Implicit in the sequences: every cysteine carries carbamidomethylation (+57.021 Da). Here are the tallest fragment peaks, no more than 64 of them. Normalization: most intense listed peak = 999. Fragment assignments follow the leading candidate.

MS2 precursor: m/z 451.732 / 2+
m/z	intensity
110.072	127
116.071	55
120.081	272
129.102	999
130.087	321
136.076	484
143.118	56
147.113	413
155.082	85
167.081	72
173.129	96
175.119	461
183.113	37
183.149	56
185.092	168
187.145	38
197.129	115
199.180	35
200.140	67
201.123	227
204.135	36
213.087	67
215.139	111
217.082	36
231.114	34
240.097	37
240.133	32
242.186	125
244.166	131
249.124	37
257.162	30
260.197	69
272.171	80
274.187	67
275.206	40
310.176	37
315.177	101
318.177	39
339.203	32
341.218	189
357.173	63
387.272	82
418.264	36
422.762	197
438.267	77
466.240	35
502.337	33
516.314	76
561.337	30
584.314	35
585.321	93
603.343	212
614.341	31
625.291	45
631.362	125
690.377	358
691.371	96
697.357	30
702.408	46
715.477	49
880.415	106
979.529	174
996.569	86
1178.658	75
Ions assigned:
- y(1), 175.119
- a(2), 185.092
- b(2), 213.087
- y(2)-NH3, 257.162
- y(2), 274.187
- y(3), 387.272
- y(4), 516.314
- y(5), 603.343
- y(6), 690.377
Possible sequences:
* DPSSELVR | almost certain
Modified residues: none
Share of listed intensity explained: 20%
Protein: Tensin-3 isoform X1 (LOC408429, A0A7M7GNL5)
Protein positions: 1471-1478
Protein's organism: Apis mellifera
Stretches of unproven order: D1-P2

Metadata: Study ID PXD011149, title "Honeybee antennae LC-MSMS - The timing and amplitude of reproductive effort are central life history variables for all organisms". Organism of origin: Apis mellifera. Proteins were digested with trypsin. MS instrument: Q Exactive.